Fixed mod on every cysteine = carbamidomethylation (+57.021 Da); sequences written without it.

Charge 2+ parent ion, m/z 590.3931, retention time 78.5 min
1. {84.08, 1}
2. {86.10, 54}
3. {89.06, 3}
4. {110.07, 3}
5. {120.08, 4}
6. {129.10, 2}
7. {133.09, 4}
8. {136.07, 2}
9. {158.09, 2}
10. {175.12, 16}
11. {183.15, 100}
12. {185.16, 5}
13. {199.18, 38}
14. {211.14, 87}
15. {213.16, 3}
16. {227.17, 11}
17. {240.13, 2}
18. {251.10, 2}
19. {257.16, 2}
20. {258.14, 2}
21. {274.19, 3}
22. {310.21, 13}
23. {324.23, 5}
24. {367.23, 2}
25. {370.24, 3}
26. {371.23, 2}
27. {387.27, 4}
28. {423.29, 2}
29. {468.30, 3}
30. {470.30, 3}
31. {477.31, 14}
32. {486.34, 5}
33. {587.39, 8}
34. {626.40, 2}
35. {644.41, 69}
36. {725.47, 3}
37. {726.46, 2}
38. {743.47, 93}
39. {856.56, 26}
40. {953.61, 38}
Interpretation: LLPLVGTVLVR
Probability: 0.99
Competing matches: none found
Error: -2.9 ppm
Protein: KOW domain-containing protein (NITMOv2_3301, A0A0K2GFR2)
Residues: 22-32
Neutral mass: 1178.772 Da
Stretches of unproven order: none
Fragment annotation:
m/z 175.12: y1
m/z 274.19: y2
m/z 387.27: y3
m/z 486.34: y4
m/z 587.39: y5
m/z 644.41: y6
m/z 743.47: y7
m/z 856.56: y8
m/z 953.61: y9
m/z 477.31: y9(2+)
m/z 227.17: b2
m/z 324.23: b3
m/z 158.09: y1-NH3
m/z 257.16: y2-NH3
m/z 370.24: y3-NH3
m/z 626.40: y6-H2O
m/z 725.47: y7-H2O
m/z 468.30: y9-H2O(2+)
m/z 199.18: a2
m/z 183.15: internal LP-CO
m/z 185.16: internal LV-CO
m/z 211.14: internal LP
m/z 213.16: internal LV
m/z 240.13: internal VGT-H2O
m/z 258.14: internal VGT
m/z 310.21: internal PLV
m/z 367.23: internal PLVG
m/z 423.29: internal LPLV
m/z 86.10: immonium L/I

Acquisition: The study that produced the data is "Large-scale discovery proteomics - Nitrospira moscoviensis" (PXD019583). Biological source: Nitrospira moscoviensis. Conditions of this sample: run type: fraction series; strain: M-1; genome: NZ_CP011801.1; material: cells; medium: NOB mineral salts medium with nitrite; setting: membrane bioreactor, steady state; extract: soluble protein fraction, high pH reversed-phase fractionated; fraction: high pH fraction 8. Proteolysis: trypsin. Spectra were acquired on Q Exactive.